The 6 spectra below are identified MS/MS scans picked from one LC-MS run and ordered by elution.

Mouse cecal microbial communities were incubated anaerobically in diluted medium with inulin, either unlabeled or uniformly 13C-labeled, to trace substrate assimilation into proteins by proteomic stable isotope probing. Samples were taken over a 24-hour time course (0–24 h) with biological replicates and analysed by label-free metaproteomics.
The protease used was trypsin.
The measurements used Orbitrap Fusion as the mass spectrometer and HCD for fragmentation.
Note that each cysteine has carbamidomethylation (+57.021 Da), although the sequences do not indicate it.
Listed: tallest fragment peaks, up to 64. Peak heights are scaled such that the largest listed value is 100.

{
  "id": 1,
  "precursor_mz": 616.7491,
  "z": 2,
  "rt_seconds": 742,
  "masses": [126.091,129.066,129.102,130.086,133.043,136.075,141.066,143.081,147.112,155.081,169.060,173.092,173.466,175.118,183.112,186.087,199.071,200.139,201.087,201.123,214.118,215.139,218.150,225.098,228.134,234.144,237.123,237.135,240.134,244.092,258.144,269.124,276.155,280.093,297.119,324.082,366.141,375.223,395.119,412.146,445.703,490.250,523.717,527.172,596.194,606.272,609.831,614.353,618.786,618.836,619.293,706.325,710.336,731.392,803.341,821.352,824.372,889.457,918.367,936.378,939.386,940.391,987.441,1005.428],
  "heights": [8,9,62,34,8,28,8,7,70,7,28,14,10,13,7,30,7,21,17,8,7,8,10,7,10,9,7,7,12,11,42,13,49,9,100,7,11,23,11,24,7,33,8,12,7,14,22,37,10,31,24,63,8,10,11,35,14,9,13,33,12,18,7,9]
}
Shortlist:
  [Gln->pyro-Glu]-QGQDDSEDVEK 99%
Elemental formula: C48H73N13O25 | Cleavages seen: 9 of 10 | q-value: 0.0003 | Neutral mass: 1231.484 Da
Ion assignments:
297.119: b3
147.112: y1
706.325: y6
129.102: y1-H2O
276.155: y2
258.144: y2-H2O
821.352: y7
130.086: y1-NH3
490.250: y4
936.378: y8
186.087: internal GQ
169.060: b2
619.293: y5
412.146: b4
375.223: y3
918.367: y8-H2O
269.124: a3
527.172: b5
244.092: internal QD
395.119: b4-NH3
803.341: y7-H2O
280.093: b3-NH3
141.066: a2
523.717: y9-H2O++
596.194: b6-H2O

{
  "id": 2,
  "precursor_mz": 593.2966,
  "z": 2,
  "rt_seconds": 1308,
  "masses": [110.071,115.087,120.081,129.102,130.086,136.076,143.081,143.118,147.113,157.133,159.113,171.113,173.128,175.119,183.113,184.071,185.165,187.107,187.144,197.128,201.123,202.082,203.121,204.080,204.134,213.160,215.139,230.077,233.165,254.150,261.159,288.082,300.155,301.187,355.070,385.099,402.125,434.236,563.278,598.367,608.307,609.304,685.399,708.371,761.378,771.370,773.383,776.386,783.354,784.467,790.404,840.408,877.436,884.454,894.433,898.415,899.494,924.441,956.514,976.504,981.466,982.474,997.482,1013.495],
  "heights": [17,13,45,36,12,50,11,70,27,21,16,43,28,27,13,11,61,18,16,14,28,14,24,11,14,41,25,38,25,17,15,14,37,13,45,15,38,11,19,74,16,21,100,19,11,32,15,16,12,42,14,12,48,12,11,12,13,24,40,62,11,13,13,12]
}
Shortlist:
  NDGDVSPAAALR 99%
Elemental formula: C48H80N16O19 | Cleavages seen: 6 of 11 | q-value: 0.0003 | Neutral mass: 1184.579 Da
Ion assignments:
685.399: y7
598.367: y6
784.467: y8
956.514: y10
402.125: b4
230.077: b2
175.119: y1
385.099: b4-NH3
202.082: a2
288.082: internal DGD
899.494: y9

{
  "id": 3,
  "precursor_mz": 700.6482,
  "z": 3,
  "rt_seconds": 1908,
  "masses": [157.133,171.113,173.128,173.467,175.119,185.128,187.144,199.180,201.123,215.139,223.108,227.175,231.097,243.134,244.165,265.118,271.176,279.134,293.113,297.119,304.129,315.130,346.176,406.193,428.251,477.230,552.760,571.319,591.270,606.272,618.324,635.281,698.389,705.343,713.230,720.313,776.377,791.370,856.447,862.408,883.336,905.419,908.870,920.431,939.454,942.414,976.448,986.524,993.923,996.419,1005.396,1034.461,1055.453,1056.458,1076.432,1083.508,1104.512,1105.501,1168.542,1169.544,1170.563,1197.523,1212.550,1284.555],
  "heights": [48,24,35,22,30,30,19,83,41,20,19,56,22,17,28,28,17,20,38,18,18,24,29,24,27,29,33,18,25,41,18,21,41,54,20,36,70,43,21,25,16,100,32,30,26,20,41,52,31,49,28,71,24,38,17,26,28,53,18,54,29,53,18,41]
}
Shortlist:
  LGICGEHGGDPSSIEFCHK 90%
Elemental formula: C88H134N26O30S2 | Cleavages seen: 6 of 18 | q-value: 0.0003 | Neutral mass: 2098.923 Da
Ion assignments:
996.419: b10
720.313: y5
552.760: y9++
993.923: y18++
920.431: y7
1104.512: y9
591.270: y4
171.113: b2

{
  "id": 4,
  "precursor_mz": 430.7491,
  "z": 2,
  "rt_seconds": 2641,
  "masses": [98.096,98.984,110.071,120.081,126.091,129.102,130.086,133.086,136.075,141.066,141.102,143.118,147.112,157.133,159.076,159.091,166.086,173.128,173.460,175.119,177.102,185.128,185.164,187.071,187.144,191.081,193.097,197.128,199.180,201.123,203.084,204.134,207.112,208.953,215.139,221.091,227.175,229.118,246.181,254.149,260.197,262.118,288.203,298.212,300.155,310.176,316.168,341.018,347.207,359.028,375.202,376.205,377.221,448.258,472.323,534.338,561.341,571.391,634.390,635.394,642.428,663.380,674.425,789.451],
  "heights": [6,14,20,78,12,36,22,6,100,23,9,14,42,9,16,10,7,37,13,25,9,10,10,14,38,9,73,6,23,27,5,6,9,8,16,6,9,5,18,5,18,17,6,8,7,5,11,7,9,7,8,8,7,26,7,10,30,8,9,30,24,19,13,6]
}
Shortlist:
  ADILAMVK 99%
Elemental formula: C38H69N9O11S | Cleavages seen: 7 of 7 | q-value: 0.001 | Neutral mass: 859.484 Da
Ion assignments:
147.112: y1
129.102: y1-H2O
561.341: y5
448.258: y4
130.086: y1-NH3
246.181: y2
159.076: a2
187.071: b2
674.425: y6
377.221: y3
300.155: b3
789.451: y7

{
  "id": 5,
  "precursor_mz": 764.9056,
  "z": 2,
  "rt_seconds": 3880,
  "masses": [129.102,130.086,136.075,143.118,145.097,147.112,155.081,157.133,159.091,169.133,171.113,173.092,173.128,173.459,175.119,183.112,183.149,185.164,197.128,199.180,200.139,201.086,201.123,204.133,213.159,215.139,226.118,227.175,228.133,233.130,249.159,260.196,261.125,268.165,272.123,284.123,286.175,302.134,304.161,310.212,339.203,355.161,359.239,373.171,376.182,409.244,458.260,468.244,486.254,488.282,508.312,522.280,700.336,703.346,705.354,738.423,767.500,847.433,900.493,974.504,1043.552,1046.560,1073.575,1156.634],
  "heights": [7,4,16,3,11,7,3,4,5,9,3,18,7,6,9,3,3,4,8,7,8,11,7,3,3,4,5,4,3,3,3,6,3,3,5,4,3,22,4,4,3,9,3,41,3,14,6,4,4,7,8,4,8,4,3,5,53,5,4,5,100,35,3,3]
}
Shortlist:
  TAEAIPVLMDEAIR 99%
Elemental formula: C66H113N17O22S | Cleavages seen: 8 of 13 | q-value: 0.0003 | Neutral mass: 1527.797 Da
Ion assignments:
1043.552: y9
373.171: b4
302.134: b3
173.092: b2
201.086: internal AE
145.097: a2
169.133: internal PV-CO
175.119: y1
355.161: b4-H2O
197.128: internal PV
488.282: y4
458.260: a5
272.123: internal AEA
847.433: y7
486.254: b5
185.164: internal VL-CO
310.212: internal IPV
468.244: b5-H2O
284.123: b3-H2O
522.280: y9++
155.081: b2-H2O
359.239: y3
1156.634: y10
213.159: internal VL

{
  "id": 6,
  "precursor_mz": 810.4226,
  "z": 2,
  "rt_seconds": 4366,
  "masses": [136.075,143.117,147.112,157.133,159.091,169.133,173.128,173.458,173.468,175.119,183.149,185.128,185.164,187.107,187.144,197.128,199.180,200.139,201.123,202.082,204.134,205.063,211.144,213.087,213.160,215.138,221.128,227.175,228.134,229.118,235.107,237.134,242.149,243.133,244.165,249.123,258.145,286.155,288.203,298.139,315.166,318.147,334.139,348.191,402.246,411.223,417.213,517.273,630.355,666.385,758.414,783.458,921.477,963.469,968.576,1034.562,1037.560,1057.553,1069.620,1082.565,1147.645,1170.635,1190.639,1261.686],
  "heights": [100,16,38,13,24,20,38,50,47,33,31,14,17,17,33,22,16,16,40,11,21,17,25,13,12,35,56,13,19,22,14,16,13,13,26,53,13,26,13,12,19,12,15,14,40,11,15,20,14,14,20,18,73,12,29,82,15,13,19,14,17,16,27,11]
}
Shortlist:
  GDVSNIIYQIDGGLR 99%
Elemental formula: C70H114N20O24 | Cleavages seen: 10 of 14 | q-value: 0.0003 | Neutral mass: 1618.831 Da
Ion assignments:
136.075: Imm-Y
1034.562: y9
921.477: y8
402.246: y4
175.119: y1
517.273: y5
758.414: y7
228.134: internal GGL
315.166: internal SNI
1147.645: y10
630.355: y6
288.203: y2
1261.686: y11